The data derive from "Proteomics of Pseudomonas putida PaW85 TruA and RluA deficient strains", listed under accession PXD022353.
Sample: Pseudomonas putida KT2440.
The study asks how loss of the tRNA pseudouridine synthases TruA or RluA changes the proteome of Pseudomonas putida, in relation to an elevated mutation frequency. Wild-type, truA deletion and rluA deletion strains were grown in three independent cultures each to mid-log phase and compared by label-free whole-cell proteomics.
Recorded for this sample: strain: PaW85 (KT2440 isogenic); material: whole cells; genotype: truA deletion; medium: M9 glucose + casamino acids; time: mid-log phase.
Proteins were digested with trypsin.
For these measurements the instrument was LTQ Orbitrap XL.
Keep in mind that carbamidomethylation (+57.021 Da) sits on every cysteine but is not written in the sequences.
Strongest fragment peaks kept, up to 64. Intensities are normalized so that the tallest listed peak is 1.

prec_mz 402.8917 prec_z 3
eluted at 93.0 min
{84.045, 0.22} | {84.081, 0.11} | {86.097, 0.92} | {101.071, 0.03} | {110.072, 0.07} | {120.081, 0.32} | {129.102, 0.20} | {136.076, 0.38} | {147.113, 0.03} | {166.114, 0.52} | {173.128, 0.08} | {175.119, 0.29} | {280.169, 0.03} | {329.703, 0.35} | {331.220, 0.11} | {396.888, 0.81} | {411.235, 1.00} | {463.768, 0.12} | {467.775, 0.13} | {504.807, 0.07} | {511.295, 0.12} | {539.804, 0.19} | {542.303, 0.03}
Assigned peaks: 84.045 [imm Q-17]; 86.097 [imm L/I]; 101.071 [a1]; 136.076 [imm Y]; 166.114 [y2^2+]; 175.119 [y1]; 280.169 [y4^2+]; 329.703 [y5^2+]; 331.220 [y2]; 396.888 [p-18^3+]; 411.235 [y6^2+]; 467.775 [y7^2+]; 511.295 [y8^2+]; 539.804 [y9^2+]; 542.303 [y4-17]
Best candidate: QGSLYVLDRR
Estimated probability: 0.98
Runners-up: none
Modified residues: none; Chemical formula: C52H87N17O16; Calculated mass: 1205.6517 Da; Mass error: +1.3 ppm; Bonds covered: 8 of 9; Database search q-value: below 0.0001; Species: Pseudomonas putida